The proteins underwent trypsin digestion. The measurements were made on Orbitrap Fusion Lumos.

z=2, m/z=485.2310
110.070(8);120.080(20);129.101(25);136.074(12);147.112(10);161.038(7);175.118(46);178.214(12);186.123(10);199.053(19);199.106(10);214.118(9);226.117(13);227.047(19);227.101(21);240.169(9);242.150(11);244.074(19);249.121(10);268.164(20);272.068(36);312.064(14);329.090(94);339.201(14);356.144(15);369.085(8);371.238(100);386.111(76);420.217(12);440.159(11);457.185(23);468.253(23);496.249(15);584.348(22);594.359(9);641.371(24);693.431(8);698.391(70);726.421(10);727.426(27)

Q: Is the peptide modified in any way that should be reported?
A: Yes, list carbamidomethylation on C1 and ammonia loss on Q2.

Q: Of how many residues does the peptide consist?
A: The peptide is 9 residues long.

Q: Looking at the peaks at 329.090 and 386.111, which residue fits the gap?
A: They sit 57.021 apart, and that matches glycine (G) (residue mass 57.021).

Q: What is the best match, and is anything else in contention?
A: C[Carbamidomethyl]Q[Ammonia-loss]GGVNPVR
Confidence in the match: 0.90

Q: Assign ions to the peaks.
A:
| m/z | ion |
|---|---|
| 175.118 | y1 |
| 371.238 | y3 |
| 584.348 | y5 |
| 641.371 | y6 |
| 698.391 | y7 |
| 272.068 | b2 |
| 329.090 | b3 |
| 386.111 | b4 |
| 468.253 | y4-NH3 |
| 312.064 | b3-NH3 |
| 369.085 | b4-NH3 |
| 244.074 | a2 |
| 186.123 | internal VN-CO |
| 214.118 | internal VN |

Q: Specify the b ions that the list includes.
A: b2, b3 and b4.

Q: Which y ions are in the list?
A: y1, y3, y5, y6 and y7.

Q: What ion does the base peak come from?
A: The ion observed at m/z 371.238 is y3. It represents the last 3 residues (PVR), charge 1+.

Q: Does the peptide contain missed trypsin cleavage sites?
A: There are none.